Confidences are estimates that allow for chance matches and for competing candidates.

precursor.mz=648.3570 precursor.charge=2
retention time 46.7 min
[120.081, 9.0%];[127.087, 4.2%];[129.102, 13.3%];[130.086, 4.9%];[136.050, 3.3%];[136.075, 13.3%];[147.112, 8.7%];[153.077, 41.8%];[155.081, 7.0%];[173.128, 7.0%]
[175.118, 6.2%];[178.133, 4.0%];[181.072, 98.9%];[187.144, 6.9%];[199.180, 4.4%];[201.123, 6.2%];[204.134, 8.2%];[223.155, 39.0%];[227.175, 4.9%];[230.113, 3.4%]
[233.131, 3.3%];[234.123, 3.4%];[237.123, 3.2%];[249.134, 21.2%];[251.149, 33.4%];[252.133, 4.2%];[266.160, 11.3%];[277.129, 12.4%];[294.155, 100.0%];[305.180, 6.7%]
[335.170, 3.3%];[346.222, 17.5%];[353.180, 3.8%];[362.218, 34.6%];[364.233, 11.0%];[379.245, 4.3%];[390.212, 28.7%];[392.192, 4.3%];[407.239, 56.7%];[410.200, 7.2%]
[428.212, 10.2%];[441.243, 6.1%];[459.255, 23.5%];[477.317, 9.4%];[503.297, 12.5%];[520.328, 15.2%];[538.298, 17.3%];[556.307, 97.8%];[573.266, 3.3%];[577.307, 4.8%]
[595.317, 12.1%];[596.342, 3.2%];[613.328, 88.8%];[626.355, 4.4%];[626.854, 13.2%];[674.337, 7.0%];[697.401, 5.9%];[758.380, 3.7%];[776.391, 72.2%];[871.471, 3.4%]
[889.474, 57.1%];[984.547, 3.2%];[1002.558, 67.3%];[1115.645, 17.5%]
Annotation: {"GP-CO internal": 127.09, "y1-H2O": 129.10, "y1-NH3": 130.09, "imm Y": 136.08, "y1": 147.11, "a1": 153.08, "GP internal": 155.08, "b1": 181.07, "IL-CO internal": 199.18, "y2": 204.13, "IL internal": 227.18, "GPP internal": 252.13, "a2": 266.16, "b2": 294.16, "y3": 305.18, "PPGT internal": 353.18, "a3": 379.25, "b3": 407.24, "PPGTG internal": 410.20, "y5-H2O": 441.24, "y5": 459.26, "b4": 520.33, "y6-H2O": 538.30, "y6": 556.31, "y7-H2O": 595.32, "y7": 613.33, "y8-H2O": 758.38, "y8": 776.39, "y9-H2O": 871.47, "y9": 889.47, "y10-H2O": 984.55, "y10": 1002.56, "y11": 1115.65}
Ranking:
1. (carb)-HILLYGPPGTGK (75%)
2. (carb)-HLLLYGPPGTGK (25%)
Neutral mass: 1294.699 Da

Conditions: The sample was prepared from Homo sapiens. Sample details: run type: fraction series; strain: HEK293; material: cells; dose: 1 mg peptide; fraction: 06. The digest was prepared with trypsin. The spectra were recorded with HCD fragmentation.